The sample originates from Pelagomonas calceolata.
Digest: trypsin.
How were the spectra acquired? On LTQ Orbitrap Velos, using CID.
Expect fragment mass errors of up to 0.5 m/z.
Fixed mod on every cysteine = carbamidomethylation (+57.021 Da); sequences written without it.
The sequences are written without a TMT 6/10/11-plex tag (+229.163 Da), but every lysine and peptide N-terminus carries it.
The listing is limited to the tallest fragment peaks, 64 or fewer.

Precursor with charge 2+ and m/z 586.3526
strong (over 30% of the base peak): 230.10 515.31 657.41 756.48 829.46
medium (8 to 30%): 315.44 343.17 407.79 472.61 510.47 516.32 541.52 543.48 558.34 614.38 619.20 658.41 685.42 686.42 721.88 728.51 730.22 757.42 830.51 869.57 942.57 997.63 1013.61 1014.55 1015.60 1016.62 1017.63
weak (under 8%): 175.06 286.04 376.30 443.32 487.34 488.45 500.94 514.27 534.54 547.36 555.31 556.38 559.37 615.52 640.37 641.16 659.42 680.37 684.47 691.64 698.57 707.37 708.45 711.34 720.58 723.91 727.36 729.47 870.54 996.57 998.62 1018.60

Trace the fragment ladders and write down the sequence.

The precursor at m/z 586.3526, charge 2+, has a neutral mass of 1170.691 Da.

y ladder, read from the C-terminal end, beginning with water plus a proton (19.018):
y1 175.06: +156.04 = R
y 558.34: +383.28 = an unassigned stretch
y 657.41: +99.07 = V
y 829.46: +172.05 = a gap that fits A + T, or D + G (order open)
From the end of the y ladder to the whole peptide (MH+): 342.24 = L/I with the terminal +229.16

b ladder, read from the N-terminal end, beginning with a proton (1.007):
b1 343.17: +342.16 = L/I with the terminal +229.16
b3 515.31: +172.14 = a gap that fits A + T, or D + G (order open)
b4 614.38: +99.07 = V
b5 685.42: +71.04 = A
b6 756.48: +71.06 = A
b7 869.57: +113.09 = L/I
b8 997.63: +128.06 = Q
Step from the last b ion to MH+ less water: 156.06 = R

So far the sequence reads L[172.14 Da]VAALQR, with masses in place of the unread parts. Each L may be isoleucine.

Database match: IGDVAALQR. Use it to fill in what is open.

172.14: GD, 172.048 by calculation
The whole peptide comes to 1170.692 Da, against 1170.691 measured.

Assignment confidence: 99%
Labelled peaks:
| m/z | ion |
|---|---|
| 175.06 | y1+ |
| 343.17 | b1+ |
| 515.31 | b3+ |
| 516.32 | b3+ isotope |
| 558.34 | y5+ |
| 614.38 | b4+ |
| 615.52 | b4+ isotope |
| 640.37 | y6-NH3+ |
| 657.41 | y6+ |
| 658.41 | y6+ isotope |
| 685.42 | b5+ |
| 686.42 | b5+ isotope |
| 756.48 | b6+ |
| 757.42 | b6+ isotope |
| 829.46 | y8+ |
| 830.51 | y8+ isotope |
| 869.57 | b7+ |
| 870.54 | b7+ isotope |
| 997.63 | b8+ |
| 998.62 | b8+ isotope |